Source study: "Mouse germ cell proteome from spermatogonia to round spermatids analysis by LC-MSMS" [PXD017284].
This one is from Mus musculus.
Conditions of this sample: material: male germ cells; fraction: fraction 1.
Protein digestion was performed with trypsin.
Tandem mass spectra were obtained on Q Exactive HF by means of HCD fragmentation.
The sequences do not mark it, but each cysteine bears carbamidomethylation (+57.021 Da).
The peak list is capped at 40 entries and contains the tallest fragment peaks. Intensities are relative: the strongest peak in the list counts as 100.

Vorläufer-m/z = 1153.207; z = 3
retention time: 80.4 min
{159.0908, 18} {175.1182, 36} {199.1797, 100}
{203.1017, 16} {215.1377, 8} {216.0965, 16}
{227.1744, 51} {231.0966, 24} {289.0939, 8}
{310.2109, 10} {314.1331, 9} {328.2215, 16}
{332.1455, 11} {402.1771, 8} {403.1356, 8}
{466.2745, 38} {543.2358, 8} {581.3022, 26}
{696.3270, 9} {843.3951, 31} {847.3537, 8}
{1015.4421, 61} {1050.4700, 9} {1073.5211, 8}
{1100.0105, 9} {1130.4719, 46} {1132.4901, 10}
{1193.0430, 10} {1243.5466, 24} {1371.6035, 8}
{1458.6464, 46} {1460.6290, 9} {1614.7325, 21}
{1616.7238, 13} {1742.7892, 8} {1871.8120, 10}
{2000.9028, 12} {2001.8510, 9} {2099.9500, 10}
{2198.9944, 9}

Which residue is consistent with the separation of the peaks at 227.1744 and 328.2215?
The separation is 101.0471, consistent with threonine (T) at residue mass 101.0477.

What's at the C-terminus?
R = arginine.

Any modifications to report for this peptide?
No, there is none to report.

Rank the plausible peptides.
LITETNCQLWVVEEQGVSQIDGDFDDYKR, very high, 99%

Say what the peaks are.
[(175.1182, "y1"), (466.2745, "y3"), (581.3022, "y4"), (696.3270, "y5"), (843.3951, "y6"), (1015.4421, "y8"), (1130.4719, "y9"), (1243.5466, "y10"), (1371.6035, "y11"), (1458.6464, "y12"), (1614.7325, "y14"), (1742.7892, "y15"), (1871.8120, "y16"), (2000.9028, "y17"), (2099.9500, "y18"), (1050.4700, "y18²⁺"), (2198.9944, "y19"), (1100.0105, "y19²⁺"), (1193.0430, "y20²⁺"), (227.1744, "b2"), (328.2215, "b3"), (1073.5211, "b9"), (310.2109, "b3-H2O"), (199.1797, "a2"), (203.1017, "int TE-CO"), (215.1377, "int IT"), (216.0965, "int TN"), (231.0966, "int TE"), (289.0939, "int CQ"), (314.1331, "int TET-H2O"), (332.1455, "int TET"), (402.1771, "int CQL"), (403.1356, "int NCQ"), (159.0908, "Imm-W")]

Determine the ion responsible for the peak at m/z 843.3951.
At m/z 843.3951 the ion is y6, which denotes the last 6 residues (FDDYKR), charge 1+.

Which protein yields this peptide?
ATP-binding cassette sub-family F member 1 (Abcf1, Q6P542), residues 793 to 821.

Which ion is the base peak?
Assignment for m/z 199.1797: a2, i.e. the first 2 residues (LI), charge 1+, minus CO.